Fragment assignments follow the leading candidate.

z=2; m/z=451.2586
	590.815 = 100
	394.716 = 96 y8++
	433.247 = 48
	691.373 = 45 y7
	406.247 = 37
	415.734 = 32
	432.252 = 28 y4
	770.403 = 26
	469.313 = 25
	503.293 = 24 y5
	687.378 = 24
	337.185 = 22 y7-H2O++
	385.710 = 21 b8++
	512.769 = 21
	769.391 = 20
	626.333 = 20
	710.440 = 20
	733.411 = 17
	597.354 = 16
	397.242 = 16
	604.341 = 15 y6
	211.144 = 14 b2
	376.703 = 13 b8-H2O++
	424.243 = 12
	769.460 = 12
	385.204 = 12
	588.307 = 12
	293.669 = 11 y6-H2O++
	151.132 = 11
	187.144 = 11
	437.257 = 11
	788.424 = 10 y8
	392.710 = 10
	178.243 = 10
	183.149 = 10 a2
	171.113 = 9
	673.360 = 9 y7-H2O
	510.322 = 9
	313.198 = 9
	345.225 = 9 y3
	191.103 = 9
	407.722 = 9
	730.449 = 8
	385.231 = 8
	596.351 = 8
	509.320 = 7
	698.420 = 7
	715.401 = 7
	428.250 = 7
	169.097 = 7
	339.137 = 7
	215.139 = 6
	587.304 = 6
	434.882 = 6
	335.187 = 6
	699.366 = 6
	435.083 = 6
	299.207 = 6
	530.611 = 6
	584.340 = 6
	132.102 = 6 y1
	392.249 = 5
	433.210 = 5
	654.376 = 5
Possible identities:
* LPSTASGRL | 0.99
Mods: none | Elemental formula: C38H68N12O13 | Share of listed intensity explained: 32% | Species: Homo sapiens | Order not shown by the fragments: G7-R8
Further peaks fit a co-eluting peptide: APSKVTDAL (2+, m/z 451.25): 169.10 b2 | 584.34 b6 | 699.37 b7 | 733.41 y7 | 770.40 b8

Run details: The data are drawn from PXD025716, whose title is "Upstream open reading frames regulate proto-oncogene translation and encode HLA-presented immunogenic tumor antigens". The biological material was derived from Homo sapiens. HLA class I immunoaffinity purification with pan-HLA antibody W6/32 from CD34-enriched progenitor cells; peptides separated on 25 cm PepMap nano-LC column, 90 min gradient, Orbitrap Fusion Lumos, data-dependent top-speed CID, m/z 400–650. Experimental condition: material: CD34-enriched hematopoietic progenitor cells from mobilized blood; clinical group: benign (no hematological malignancy); extract: HLA class I peptides (W6/32 immunoaffinity); method: nano-LC-MS/MS, Orbitrap Fusion Lumos, CID, positive. The samples were not digested with a protease. Dissociation method: CID.